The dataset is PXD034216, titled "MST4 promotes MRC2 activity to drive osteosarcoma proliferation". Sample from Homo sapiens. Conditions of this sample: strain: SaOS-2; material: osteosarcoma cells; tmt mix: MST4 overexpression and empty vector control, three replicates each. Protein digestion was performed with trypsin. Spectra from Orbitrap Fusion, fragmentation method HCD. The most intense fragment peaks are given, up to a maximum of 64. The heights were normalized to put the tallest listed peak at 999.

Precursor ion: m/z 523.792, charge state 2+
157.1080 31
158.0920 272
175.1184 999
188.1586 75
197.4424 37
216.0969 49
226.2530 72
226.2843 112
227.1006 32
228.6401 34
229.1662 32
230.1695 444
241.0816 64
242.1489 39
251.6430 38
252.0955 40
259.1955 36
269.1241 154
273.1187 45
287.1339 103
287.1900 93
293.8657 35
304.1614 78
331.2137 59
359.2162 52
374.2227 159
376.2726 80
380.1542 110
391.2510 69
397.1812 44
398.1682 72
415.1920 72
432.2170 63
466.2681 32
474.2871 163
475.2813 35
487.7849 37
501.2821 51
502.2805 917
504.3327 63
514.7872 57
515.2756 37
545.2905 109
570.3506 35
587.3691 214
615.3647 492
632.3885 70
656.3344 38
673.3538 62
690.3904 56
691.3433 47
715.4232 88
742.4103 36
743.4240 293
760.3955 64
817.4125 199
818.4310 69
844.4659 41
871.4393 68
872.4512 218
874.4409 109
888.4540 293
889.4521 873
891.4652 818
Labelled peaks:
- y1-18, 157.1080
- y1-17, 158.0920
- y1, 175.1184
- internal SQ, 216.0969
- whole tag, 230.1695
- internal QL, 242.1489
- a1, 259.1955
- y2-17, 287.1339
- b1, 287.1900
- y2, 304.1614
- b2, 374.2227
- y3-17, 415.1920
- y3, 432.2170
- a3, 474.2871
- b3, 502.2805
- p-18^2+, 514.7872
- p-17^2+, 515.2756
- a4, 587.3691
- b4, 615.3647
- y5-17, 656.3344
- y5, 673.3538
- a5, 715.4232
- b5, 743.4240
- y6, 760.3955
- a6, 844.4659
- b6, 872.4512
Top candidate: [TMT6plex]-GSQLQER - 0.99
Modified residues: a TMT 6/10/11-plex tag on the N-terminus | Elemental formula: C40[13C]4H76N13[15N]O15 | Cleavages seen: 6 of 6 | Protein match: Microtubule-actin cross-linking factor 1, isoforms 1/2/3/4/5 (MACF1, Q9UPN3) | Position in protein: 1249-1255 | Protein's organism: Homo sapiens | Measured neutral mass: 1045.569 Da | Residues whose order the peaks leave open: none